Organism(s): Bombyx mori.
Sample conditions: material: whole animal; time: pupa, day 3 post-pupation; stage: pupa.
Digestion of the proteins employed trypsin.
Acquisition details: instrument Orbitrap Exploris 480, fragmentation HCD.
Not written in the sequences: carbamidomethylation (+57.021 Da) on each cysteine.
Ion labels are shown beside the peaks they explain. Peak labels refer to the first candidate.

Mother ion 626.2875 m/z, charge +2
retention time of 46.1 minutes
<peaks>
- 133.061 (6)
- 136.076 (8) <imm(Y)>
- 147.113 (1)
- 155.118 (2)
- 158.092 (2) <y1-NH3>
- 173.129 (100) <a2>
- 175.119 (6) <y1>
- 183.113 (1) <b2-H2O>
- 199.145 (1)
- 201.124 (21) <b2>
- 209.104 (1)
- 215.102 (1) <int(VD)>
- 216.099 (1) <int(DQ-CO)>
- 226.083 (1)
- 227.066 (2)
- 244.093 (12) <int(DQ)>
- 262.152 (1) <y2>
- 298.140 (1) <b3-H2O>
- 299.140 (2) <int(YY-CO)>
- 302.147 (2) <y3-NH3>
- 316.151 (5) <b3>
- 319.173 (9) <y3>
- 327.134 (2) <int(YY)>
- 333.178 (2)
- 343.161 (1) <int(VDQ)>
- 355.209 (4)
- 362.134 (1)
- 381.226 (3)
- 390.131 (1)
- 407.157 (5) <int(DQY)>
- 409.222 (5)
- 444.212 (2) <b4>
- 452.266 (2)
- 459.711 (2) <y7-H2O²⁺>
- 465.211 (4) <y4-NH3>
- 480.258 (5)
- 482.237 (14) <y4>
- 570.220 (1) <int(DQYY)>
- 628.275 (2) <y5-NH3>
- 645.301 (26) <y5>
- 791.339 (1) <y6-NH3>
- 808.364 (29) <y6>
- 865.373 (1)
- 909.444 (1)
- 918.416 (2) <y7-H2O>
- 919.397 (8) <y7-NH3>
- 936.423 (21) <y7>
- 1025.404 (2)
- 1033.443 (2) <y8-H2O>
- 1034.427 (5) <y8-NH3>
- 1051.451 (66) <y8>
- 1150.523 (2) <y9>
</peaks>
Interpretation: TVDQYYYGSR (prob. 99%)
Formula: C56H78N14O19; Monoisotopic mass: 1250.5568 Da; Mass error: +2.9 ppm; Share of listed intensity explained: 90%; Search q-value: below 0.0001